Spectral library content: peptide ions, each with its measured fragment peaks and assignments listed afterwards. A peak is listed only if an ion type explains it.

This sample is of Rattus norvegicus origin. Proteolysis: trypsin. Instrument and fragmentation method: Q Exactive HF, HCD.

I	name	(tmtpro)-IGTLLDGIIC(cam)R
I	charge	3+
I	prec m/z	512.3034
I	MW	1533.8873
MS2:
158.093 | 16 = y1-NH3
175.119 | 52 = y1
201.123 | 7 = internal-LD-CO
229.118 | 14 = internal-LD
274.122 | 8 = internal-IC(cam)
286.140 | 23 = internal-LDG
305.214 | 18 = intact tag
318.123 | 45 = y2-NH3
335.150 | 19 = y2
390.303 | 16 = a1
418.299 | 69 = b1
431.207 | 12 = y3-NH3
448.233 | 63 = y3
475.320 | 49 = b2
548.373 | 29 = a3
558.357 | 55 = b3-H2O
561.317 | 10 = y4
576.368 | 100 = b3
618.339 | 88 = y5
661.455 | 15 = a4
671.439 | 23 = b4-H2O
689.452 | 43 = b4
733.366 | 50 = y6
846.449 | 10 = y7
END
Certainty: 0.99

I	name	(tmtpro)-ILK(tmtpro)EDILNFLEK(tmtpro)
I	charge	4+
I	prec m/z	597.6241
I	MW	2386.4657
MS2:
120.081 | 65 = imm. F
228.134 | 4 = internal-LN
234.124 | 6 = internal-NF-CO
262.118 | 3 = internal-NF
305.214 | 18 = intact tag
390.302 | 5 = a1
418.298 | 22 = b1
451.319 | 39 = y1
482.345 | 18 = b3²⁺
531.382 | 4 = b2
546.865 | 4 = b4²⁺
562.350 | 7 = y2-H2O
580.361 | 38 = y2
604.380 | 100 = b5²⁺
660.921 | 33 = b6²⁺
693.445 | 12 = y3
717.464 | 12 = b7²⁺
774.487 | 11 = b8²⁺
840.515 | 3 = y4
END
Certainty: 0.99

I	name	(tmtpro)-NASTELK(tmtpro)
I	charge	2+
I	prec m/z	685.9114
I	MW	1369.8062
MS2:
305.214 | 58 = intact tag
391.262 | 7 = a1
419.257 | 42 = b1
451.320 | 100 = y1
462.299 | 10 = a2
490.295 | 23 = b2
549.331 | 6 = a3
564.404 | 29 = y2
577.327 | 18 = b3
678.376 | 12 = b4
693.448 | 10 = y3
779.419 | 6 = a5
789.403 | 6 = b5-H2O
794.491 | 7 = y4
807.413 | 26 = b5
881.523 | 10 = y5
920.497 | 9 = b6
END
Certainty: 0.99

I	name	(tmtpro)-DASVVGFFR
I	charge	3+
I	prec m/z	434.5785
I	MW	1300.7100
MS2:
120.081 | 100 = imm. F
157.097 | 3 = internal-VG
158.093 | 26 = y1-NH3
175.119 | 51 = y1
177.102 | 19 = internal-GF-CO
205.098 | 9 = internal-GF
267.149 | 14 = internal-FF-CO
295.145 | 4 = internal-FF
304.166 | 8 = internal-VGF
305.161 | 35 = y2-NH3
305.215 | 7 = intact tag
322.187 | 15 = y2
392.248 | 2 = a1
420.242 | 67 = b1
452.230 | 4 = y3-NH3
463.284 | 12 = a2
469.256 | 16 = y3
491.279 | 49 = b2
509.251 | 9 = y4-NH3
526.278 | 94 = y4
550.316 | 30 = a3
560.300 | 56 = b3-H2O
578.311 | 100 = b3
608.318 | 5 = y5-NH3
625.346 | 38 = y5
649.384 | 14 = a4
659.368 | 8 = b4-H2O
677.379 | 18 = b4
END
Certainty: 0.99

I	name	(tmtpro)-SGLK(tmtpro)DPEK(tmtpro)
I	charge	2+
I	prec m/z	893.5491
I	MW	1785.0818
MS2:
305.215 | 26 = intact tag
364.252 | 3 = a1
392.246 | 14 = b1
431.258 | 2 = b2-H2O
449.268 | 10 = b2
451.320 | 36 = y1
534.358 | 9 = a3
548.337 | 7 = internal-K(tmtpro)D
555.345 | 11 = b5²⁺
562.353 | 14 = b3
580.363 | 6 = y2
659.405 | 2 = y3-H2O
661.422 | 2 = internal-LK(tmtpro)D
677.416 | 100 = y3
718.443 | 7 = internal-GLK(tmtpro)D
774.434 | 2 = y4-H2O
792.443 | 8 = y4
966.661 | 4 = a4
994.654 | 11 = b4
1109.682 | 64 = b5
1224.743 | 2 = y5
1307.781 | 2 = a7
1335.779 | 3 = b7
END
Certainty: 0.99